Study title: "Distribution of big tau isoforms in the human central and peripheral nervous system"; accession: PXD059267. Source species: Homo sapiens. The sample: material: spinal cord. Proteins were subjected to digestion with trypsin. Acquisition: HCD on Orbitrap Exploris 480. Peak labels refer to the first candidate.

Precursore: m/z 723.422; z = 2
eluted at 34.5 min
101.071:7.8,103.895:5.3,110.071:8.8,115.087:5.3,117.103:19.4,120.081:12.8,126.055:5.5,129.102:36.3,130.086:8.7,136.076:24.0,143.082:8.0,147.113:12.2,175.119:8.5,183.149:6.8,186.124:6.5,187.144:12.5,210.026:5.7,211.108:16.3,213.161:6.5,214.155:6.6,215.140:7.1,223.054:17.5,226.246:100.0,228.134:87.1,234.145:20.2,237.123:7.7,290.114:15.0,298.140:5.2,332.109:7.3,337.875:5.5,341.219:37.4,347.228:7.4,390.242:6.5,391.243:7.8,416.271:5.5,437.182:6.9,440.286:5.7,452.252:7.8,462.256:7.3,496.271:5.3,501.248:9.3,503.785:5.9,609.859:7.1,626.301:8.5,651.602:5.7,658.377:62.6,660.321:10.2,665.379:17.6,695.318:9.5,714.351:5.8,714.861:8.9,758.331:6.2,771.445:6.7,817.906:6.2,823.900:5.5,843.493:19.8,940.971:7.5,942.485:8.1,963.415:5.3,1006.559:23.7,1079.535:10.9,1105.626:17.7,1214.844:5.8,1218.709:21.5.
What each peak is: 147.113 -> y1; 234.145 -> y2; 347.228 -> y3; 462.256 -> y4; 658.377 -> y6; 843.493 -> y7; 1006.559 -> y8; 503.785 -> y8²⁺; 1105.626 -> y9; 1218.709 -> y10; 609.859 -> y10²⁺; 228.134 -> b2; 341.219 -> b3; 440.286 -> b4; 129.102 -> y1-H2O; 130.086 -> y1-NH3; 665.379 -> y11-NH3²⁺; 211.108 -> b2-NH3; 771.445 -> b6-NH3; 213.161 -> internal IV; 101.071 -> Imm-Q; 136.076 -> Imm-Y
Sequence: VQIVYK(+57.02)PVDLSK
Confidence: 90%
Formula: C67H112N16O19
Calculated mass: 1444.8290 Da
Matched intensity: 52%
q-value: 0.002
From protein: Microtubule-associated protein tau (MAPT, P10636)
Measured neutral mass: 1444.829 Da
Stretches of unproven order: V1-Q2, P7-V8